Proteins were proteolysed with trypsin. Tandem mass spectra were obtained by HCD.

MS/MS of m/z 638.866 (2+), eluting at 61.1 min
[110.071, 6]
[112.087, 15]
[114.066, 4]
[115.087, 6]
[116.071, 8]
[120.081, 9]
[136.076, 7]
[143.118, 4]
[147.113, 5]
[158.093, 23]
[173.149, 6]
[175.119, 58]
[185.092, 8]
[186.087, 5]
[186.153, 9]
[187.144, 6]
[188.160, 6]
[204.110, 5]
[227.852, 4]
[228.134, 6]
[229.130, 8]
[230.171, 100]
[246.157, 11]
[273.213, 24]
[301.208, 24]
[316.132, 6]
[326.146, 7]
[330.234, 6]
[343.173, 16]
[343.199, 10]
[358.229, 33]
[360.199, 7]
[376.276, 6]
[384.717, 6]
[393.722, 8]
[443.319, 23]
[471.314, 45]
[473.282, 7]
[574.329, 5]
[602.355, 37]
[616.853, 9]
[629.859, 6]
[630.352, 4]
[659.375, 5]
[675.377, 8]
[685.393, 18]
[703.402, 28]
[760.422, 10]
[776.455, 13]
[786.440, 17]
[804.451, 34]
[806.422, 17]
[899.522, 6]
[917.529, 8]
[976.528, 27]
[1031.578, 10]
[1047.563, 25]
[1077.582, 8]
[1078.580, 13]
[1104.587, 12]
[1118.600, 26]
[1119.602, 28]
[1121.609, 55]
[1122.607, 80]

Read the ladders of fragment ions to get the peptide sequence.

Precursor at m/z 638.866 and 2+, hence neutral mass 1275.717 Da.

We read the y series from the C-terminus, starting from water plus a proton (19.018):
y1 175.119: +156.101 = R
y2 246.157: +71.038 = A
y3 360.199: +114.042 = N
y4 473.282: +113.083 = L/I
y5 574.329: +101.047 = T
y6 675.377: +101.048 = T
y7 806.422: +131.045 = M
y9 976.528: +170.106 = tentatively A + V, or G + L/I, order unknown
The gap from the last y ion to the whole peptide (MH+) is 300.20, which corresponds to A with the terminal +229.16

Here is the b series, read from the N-terminus and starting from a proton (1.007):
b1 301.208: +300.201 = A with the terminal +229.16
b2 358.229: +57.021 = G
b3 471.314: +113.085 = L/I
b4 602.355: +131.041 = M
b5 703.402: +101.047 = T
b6 804.451: +101.049 = T
b7 917.529: +113.078 = L/I
b8 1031.578: +114.049 = N
Difference between MH+ less water and the last b ion: 227.14 = tentatively A + R, or L/I + N, or Q + V, order unknown

For the matched peptide, (tmt)-AGIMTTLNAR, the calculated mass is 1275.717 Da. The ladders do not distinguish L from I.

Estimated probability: 99%
Assigned peaks: {"y1": 175.119, "y2": 246.157, "y3": 360.199, "y4": 473.282, "y5": 574.329, "y6": 675.377, "y7": 806.422, "y9": 976.528, "b1": 301.208, "b2": 358.229, "b3": 471.314, "b4": 602.355, "b5": 703.402, "b6": 804.451, "b7": 917.529, "b8": 1031.578, "y1-NH3": 158.093, "y2-NH3": 229.130, "y3-NH3": 343.173, "b5-H2O": 685.393, "b6-H2O": 786.440, "b7-H2O": 899.522, "a1": 273.213, "a2": 330.234, "a3": 443.319, "a6": 776.455, "precursor-H2O++": 629.859, "precursor-NH3++": 630.352, "internal NA": 186.087, "internal LN": 228.134, "immonium R-NH3": 112.087, "whole tag": 230.171}